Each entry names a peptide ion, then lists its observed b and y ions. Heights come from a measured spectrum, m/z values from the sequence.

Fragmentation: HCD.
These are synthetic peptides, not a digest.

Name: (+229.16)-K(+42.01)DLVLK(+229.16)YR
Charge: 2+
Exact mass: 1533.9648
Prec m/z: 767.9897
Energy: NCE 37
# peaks
175.119 | 460 (y1+); 338.182 | 140 (y2+); 400.276 | 490 (b1+); 454.300 | 30 (y5++); 510.842 | 370 (y6++); 515.303 | 999 (b2+); 568.355 | 60 (y7++); 599.402 | 230 (b6++); 628.387 | 350 (b3+); 680.934 | 200 (b7++);
695.440 | 110 (y3+); 727.455 | 410 (b4+); 808.524 | 210 (y4+); 840.539 | 200 (b5+); 907.593 | 160 (y5+); 1020.677 | 689 (y6+); 1135.704 | 350 (y7+); 1197.797 | 70 (b6+)

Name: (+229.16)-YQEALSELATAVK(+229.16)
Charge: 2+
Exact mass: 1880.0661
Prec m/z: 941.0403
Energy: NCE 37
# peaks
376.276 | 999 (y1+); 393.234 | 490 (b1+); 475.344 | 400 (y2+); 521.292 | 370 (b2+); 546.381 | 340 (y3+); 647.429 | 350 (y4+); 650.335 | 589 (b3+); 718.466 | 280 (y5+); 721.372 | 599 (b4+); 831.550 | 170 (y6+);
834.456 | 350 (b5+); 921.488 | 170 (b6+); 960.593 | 80 (y7+); 1047.625 | 180 (y8+); 1050.531 | 310 (b7+); 1160.709 | 70 (y9+); 1163.615 | 170 (b8+); 1231.746 | 60 (y10+); 1234.652 | 120 (b9+); 1335.699 | 50 (b10+);
1360.788 | 30 (y11+); 1406.736 | 20 (b11+); 1488.847 | 30 (y12+); 1505.805 | 20 (b12+)

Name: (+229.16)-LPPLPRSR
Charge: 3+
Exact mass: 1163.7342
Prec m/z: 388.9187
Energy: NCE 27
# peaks
175.119 | 60 (y1+); 258.156 | 110 (y4++); 262.151 | 30 (y2+); 343.254 | 819 (b1+); 363.224 | 40 (y6++); 411.751 | 999 (y7++); 418.252 | 10 (y3+); 440.307 | 170 (b2+); 452.303 | 40 (b6++); 495.819 | 40 (b7++);
515.305 | 200 (y4+); 628.389 | 10 (y5+); 650.444 | 80 (b4+); 725.442 | 40 (y6+); 822.494 | 20 (y7+)

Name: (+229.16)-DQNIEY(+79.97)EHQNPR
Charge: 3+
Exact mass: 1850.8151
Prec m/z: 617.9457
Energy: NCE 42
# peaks
175.119 | 320 (y1+); 272.172 | 430 (y2+); 326.170 | 150 (y5++); 345.197 | 320 (b1+); 386.215 | 250 (y3+); 473.256 | 460 (b2+); 514.273 | 440 (y4+); 587.299 | 999 (b3+); 651.332 | 340 (y5+); 700.383 | 150 (b4+);
780.375 | 120 (y6+); 829.425 | 270 (b5+); 1023.404 | 120 (y7+); 1072.455 | 100 (b6+)

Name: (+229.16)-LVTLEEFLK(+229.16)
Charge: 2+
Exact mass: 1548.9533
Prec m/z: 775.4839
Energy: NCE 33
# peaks
343.254 | 999 (b1+); 376.276 | 659 (y1+); 442.323 | 709 (b2+); 489.360 | 310 (y2+); 543.370 | 440 (b3+); 636.428 | 430 (y3+); 656.454 | 290 (b4+); 765.471 | 380 (y4+); 785.497 | 360 (b5+); 894.513 | 470 (y5+);
914.540 | 460 (b6+); 1007.597 | 280 (y6+); 1061.608 | 380 (b7+); 1108.645 | 719 (y7+); 1174.692 | 270 (b8+); 1207.714 | 549 (y8+)

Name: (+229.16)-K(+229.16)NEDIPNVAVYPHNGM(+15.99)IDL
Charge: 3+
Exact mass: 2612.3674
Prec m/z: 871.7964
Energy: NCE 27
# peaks
247.129 | 20 (y2+); 351.239 | 10 (b2++); 415.760 | 60 (b3++); 473.274 | 999 (b4++); 529.816 | 490 (b5++); 578.342 | 70 (b6++); 587.428 | 10 (b1+); 635.364 | 310 (b7++); 678.313 | 30 (y6+); 684.898 | 380 (b8++);
720.417 | 569 (b9++); 769.951 | 529 (b10++); 778.382 | 60 (y14++); 815.372 | 50 (y7+); 851.482 | 460 (b11++); 912.424 | 220 (y8+); 945.541 | 130 (b4+); 968.538 | 50 (b13++); 1054.070 | 10 (b15++); 1058.625 | 190 (b5+);
1075.488 | 70 (y9+); 1174.556 | 30 (y10+); 1245.593 | 60 (y11+); 1344.662 | 10 (y12+); 1555.757 | 30 (y14+)

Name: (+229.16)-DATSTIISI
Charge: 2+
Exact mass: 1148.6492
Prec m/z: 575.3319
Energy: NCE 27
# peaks
132.102 | 70 (y1+); 219.134 | 589 (y2+); 332.218 | 90 (y3+); 517.282 | 20 (b3+); 604.314 | 30 (b4+); 705.362 | 430 (b5+); 818.446 | 999 (b6+); 931.530 | 490 (b7+); 1018.562 | 40 (b8+)

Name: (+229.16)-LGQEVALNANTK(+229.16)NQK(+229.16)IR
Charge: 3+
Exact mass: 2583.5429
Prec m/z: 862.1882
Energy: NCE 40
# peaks
175.119 | 679 (y1+); 288.203 | 100 (y2+); 343.254 | 579 (b1+); 387.263 | 50 (y4++); 400.276 | 380 (b2+); 528.334 | 440 (b3+); 645.461 | 100 (y3+); 657.377 | 999 (b4+); 673.438 | 70 (y7++); 730.459 | 60 (y8++);
756.445 | 420 (b5+); 765.978 | 90 (y9++); 773.519 | 110 (y4+); 822.999 | 70 (y10++); 827.482 | 450 (b6+); 879.541 | 80 (y11++); 887.562 | 140 (y5+); 915.060 | 100 (y12++); 940.567 | 130 (b7+); 964.594 | 110 (y13++);
1029.115 | 50 (y14++); 1054.609 | 60 (b8+); 1121.655 | 100 (y16++); 1125.646 | 60 (b9+); 1244.820 | 50 (y6+)

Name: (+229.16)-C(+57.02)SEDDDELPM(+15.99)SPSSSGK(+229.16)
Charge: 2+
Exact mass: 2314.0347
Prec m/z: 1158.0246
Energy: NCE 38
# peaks
376.276 | 221 (y1+); 390.201 | 347 (b1+); 433.297 | 358 (y2+); 477.233 | 137 (b2+); 520.329 | 326 (y3+); 606.275 | 200 (b3+); 607.361 | 263 (y4+); 694.393 | 95 (y5+); 721.302 | 494 (b4+); 791.446 | 999 (y6+);
836.329 | 526 (b5+); 878.478 | 421 (y7+); 951.356 | 831 (b6+); 1025.513 | 21 (y8+); 1080.399 | 978 (b7+); 1122.566 | 221 (y9+); 1193.483 | 662 (b8+); 1235.650 | 11 (y10+); 1290.536 | 32 (b9+); 1364.693 | 11 (y11+)

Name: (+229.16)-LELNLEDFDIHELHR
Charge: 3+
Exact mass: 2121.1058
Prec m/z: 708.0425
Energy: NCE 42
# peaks
175.119 | 539 (y1+); 312.178 | 160 (y2+); 343.254 | 300 (b1+); 346.185 | 330 (y5++); 402.727 | 30 (y6++); 425.262 | 350 (y3+); 460.241 | 20 (y7++); 472.297 | 899 (b2+); 554.305 | 450 (y4+); 585.381 | 529 (b3+);
691.363 | 400 (y5+); 699.424 | 999 (b4+); 804.448 | 220 (y6+); 812.508 | 190 (b5+); 919.474 | 120 (y7+); 941.551 | 80 (b6+); 1056.578 | 170 (b7+); 1066.543 | 70 (y8+); 1181.570 | 80 (y9+); 1203.646 | 20 (b8+);
1310.612 | 30 (y10+); 1318.673 | 80 (b9+)

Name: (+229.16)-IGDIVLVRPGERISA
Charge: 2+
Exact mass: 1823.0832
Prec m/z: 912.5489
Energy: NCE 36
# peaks
343.254 | 200 (b1+); 400.276 | 70 (b2+); 446.272 | 220 (y4+); 515.303 | 959 (b3+); 548.358 | 60 (b8++); 628.387 | 200 (b4+); 632.336 | 40 (y6+); 655.401 | 999 (y12++); 712.915 | 50 (y13++); 727.455 | 190 (b5+);
729.389 | 450 (y7+); 741.425 | 110 (y14++); 767.967 | 270 (b12++); 840.539 | 190 (b6+); 868.025 | 290 (b14++); 885.490 | 90 (y8+); 939.608 | 130 (b7+); 1095.709 | 110 (b8+); 1196.711 | 90 (y11+); 1309.795 | 240 (y12+);
1378.826 | 60 (b11+); 1481.844 | 80 (y14+)

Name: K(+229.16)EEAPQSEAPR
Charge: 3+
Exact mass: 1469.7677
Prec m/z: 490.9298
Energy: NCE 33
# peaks
175.119 | 180 (y1+); 272.172 | 140 (y2+); 308.679 | 40 (b3++); 343.209 | 220 (y3+); 392.701 | 729 (y7++); 472.251 | 120 (y4+); 487.308 | 500 (b2+); 559.283 | 849 (y5+); 616.350 | 999 (b3+); 687.387 | 839 (b4+);
784.395 | 659 (y7+); 855.432 | 30 (y8+)

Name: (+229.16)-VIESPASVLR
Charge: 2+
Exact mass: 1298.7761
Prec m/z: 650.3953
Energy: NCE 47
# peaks
175.119 | 999 (y1+); 288.203 | 140 (y2+); 329.239 | 729 (b1+); 387.271 | 40 (y3+); 442.323 | 250 (b2+); 474.303 | 40 (y4+); 545.341 | 20 (y5+); 571.365 | 310 (b3+); 642.393 | 100 (y6+); 658.397 | 380 (b4+);
729.425 | 150 (y7+); 755.450 | 10 (b5+); 826.487 | 80 (b6+); 858.468 | 50 (y8+); 913.519 | 50 (b7+); 971.552 | 60 (y9+)

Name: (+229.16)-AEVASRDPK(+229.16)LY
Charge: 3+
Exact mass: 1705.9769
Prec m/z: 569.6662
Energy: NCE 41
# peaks
182.081 | 100 (y1+); 295.165 | 30 (y2+); 301.207 | 180 (b1+); 422.248 | 140 (b6++); 430.250 | 589 (b2+); 479.761 | 729 (b7++); 510.806 | 20 (y6++); 529.318 | 569 (b3+); 554.322 | 40 (y7++); 589.840 | 30 (y8++);
600.355 | 490 (b4+); 639.374 | 130 (y9++); 652.423 | 150 (y3+); 687.387 | 200 (b5+); 703.896 | 60 (y10++); 749.476 | 999 (y4+); 843.489 | 30 (b6+); 864.503 | 100 (y5+); 958.516 | 110 (b7+); 1055.568 | 70 (b8+)